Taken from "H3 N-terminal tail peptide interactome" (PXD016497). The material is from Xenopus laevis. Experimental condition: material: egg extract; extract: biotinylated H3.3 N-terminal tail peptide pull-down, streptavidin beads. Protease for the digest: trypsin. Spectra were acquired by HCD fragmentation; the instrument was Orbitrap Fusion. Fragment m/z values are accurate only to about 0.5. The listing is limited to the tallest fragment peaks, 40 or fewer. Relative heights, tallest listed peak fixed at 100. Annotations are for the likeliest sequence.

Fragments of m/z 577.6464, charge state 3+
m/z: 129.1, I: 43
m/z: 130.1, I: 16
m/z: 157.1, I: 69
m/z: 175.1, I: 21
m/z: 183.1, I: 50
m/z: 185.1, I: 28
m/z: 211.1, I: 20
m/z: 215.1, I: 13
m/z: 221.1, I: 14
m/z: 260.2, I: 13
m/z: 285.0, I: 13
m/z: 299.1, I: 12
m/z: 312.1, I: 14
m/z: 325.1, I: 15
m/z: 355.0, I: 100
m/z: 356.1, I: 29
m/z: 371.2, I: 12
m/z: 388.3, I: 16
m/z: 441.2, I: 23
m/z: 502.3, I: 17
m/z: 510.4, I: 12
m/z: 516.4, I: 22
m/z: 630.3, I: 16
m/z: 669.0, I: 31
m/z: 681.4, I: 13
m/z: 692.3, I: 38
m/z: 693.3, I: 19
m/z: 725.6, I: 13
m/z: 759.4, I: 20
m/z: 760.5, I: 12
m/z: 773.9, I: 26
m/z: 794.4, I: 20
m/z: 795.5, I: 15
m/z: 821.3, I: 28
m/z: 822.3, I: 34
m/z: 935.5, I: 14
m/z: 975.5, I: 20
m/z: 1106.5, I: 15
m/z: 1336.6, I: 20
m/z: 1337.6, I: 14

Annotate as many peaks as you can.
* 260.2 = y2 +IK
* 388.3 = y3 +K
* 630.3 = y5 +EI
* 759.4 = y6 +E
* 975.5 = y8 +SE
* 1106.5 = y9 +M
* 1336.6 = y11 +TE
* 669.0 = y11²⁺
* 725.6 = y12²⁺ +L
* 773.9 = y13²⁺ +P
* 516.4 = y13³⁺
* 185.1 = b2 +AL
* 129.1 = y1-H2O
* 371.2 = y3-NH3
* 157.1 = a2
* 760.5 = y6+i
* 1337.6 = y11+i

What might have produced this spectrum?
ALPLTEMSEEEIKIK
Chance of being right: 99%

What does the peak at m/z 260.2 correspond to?
m/z 260.2 corresponds to y2, i.e. the last 2 residues (IK), charge 1+.

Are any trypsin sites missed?
1 (after K13).

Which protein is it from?
DNA mismatch repair protein (msh2.L, A0A1L8G6D6), residues 891 to 905 (shared; other genes: 1).

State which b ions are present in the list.
b2.